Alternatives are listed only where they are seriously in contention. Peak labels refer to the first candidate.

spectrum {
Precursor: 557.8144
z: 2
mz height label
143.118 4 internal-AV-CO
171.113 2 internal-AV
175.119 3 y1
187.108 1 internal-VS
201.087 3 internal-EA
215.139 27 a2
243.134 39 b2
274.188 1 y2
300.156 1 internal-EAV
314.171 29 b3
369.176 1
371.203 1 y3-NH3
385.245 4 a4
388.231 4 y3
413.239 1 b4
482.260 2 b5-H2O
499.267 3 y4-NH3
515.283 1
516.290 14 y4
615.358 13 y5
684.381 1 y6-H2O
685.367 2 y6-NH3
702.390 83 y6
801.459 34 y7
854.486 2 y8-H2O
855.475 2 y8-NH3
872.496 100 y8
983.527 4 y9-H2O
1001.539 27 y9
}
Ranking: {"IEAVSVQNVR": "very strong"}
Calculated mass: 1113.6142 Da
Precursor error: +0.0 ppm
Bonds covered: 9 of 9
Species: Trichoplusia ni
Precursor neutral mass: 1113.614 Da
Order not fixed by the main ion series: none

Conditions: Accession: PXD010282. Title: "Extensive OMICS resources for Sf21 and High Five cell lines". Species in the dataset: Spodoptera frugiperda and Trichoplusia ni. Sample details: strain: High Five; material: cells; extract: tryptic peptides, high pH reversed-phase prefractionated; method: MaxQuant Andromeda peak list, HCD FTMS. Proteins were proteolysed with trypsin. Note that fragments of known charge are reported as if singly charged.